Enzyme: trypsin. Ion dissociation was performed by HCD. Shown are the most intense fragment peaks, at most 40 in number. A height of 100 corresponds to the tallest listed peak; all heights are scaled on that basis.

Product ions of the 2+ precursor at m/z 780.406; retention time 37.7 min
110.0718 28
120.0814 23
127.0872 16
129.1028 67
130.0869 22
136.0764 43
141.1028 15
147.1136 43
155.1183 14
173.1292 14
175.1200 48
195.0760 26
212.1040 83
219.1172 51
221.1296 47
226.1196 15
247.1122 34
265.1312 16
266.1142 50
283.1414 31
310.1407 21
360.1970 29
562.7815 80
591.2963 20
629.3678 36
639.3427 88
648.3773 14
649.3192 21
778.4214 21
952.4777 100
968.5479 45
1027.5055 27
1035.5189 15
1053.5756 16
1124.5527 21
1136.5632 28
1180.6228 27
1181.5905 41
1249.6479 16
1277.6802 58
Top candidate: NPAPPDPLEPVNTAK [probable]
Modifications: none; Molecular formula: C69H110N18O23; Calculated mass: 1558.7991 Da; Matched intensity: 45%; Bond coverage: 6 of 14; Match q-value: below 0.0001; Order not shown by the fragments: N1-P2, P5-D6, P7-E9, P10-A14
Peak assignments:
639.3427 → y12 2+
212.1040 → b2
129.1028 → y1-H2O
1277.6802 → y12
266.1142 → b3-NH3
968.5479 → y9
147.1136 → y1
629.3678 → y6
283.1414 → b3
1180.6228 → y11
195.0760 → b2-NH3
130.0869 → y1-NH3
310.1407 → internal PPD
649.3192 → internal PPDPLE
265.1312 → b3-H2O